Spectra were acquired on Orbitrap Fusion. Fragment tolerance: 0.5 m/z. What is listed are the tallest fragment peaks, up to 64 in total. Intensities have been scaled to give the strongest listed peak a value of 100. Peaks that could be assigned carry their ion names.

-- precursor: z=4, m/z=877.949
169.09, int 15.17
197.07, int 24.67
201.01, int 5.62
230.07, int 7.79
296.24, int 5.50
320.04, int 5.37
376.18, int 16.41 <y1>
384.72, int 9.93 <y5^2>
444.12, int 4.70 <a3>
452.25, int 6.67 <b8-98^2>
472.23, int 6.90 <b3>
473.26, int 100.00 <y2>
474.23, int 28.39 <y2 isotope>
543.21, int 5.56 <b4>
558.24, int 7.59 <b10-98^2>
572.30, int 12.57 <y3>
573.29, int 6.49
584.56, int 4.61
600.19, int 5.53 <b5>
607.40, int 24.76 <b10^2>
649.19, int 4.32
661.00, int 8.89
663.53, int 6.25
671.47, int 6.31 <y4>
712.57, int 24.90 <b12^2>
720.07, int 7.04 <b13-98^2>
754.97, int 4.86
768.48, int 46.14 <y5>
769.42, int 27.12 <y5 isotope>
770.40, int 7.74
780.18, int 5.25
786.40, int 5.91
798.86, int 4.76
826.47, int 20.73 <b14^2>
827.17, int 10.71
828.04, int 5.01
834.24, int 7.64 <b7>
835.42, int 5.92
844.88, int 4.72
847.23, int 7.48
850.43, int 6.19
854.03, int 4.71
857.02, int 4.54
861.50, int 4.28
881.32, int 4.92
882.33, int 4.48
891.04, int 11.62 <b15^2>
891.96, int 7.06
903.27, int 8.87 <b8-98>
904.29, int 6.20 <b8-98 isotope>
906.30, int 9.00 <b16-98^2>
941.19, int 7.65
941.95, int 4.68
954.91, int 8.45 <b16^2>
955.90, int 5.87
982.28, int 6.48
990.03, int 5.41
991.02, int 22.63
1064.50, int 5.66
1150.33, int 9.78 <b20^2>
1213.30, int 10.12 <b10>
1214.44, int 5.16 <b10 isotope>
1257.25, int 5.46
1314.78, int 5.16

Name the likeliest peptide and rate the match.
(+229.16)-NGAAGPHS(+79.97)PDPLLDEQAFGDLTDLPVVPK(+229.16)
Assignment confidence: very strong, 99%

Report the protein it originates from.
Cdc42 effector protein 4 (CDC42EP4, Q9H3Q1), residues 167 to 195.

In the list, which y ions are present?
y1, y2, y3, y4 and y5.

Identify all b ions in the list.
b3, b4, b5, b7, b10, b12, b14, b15, b16 and b20.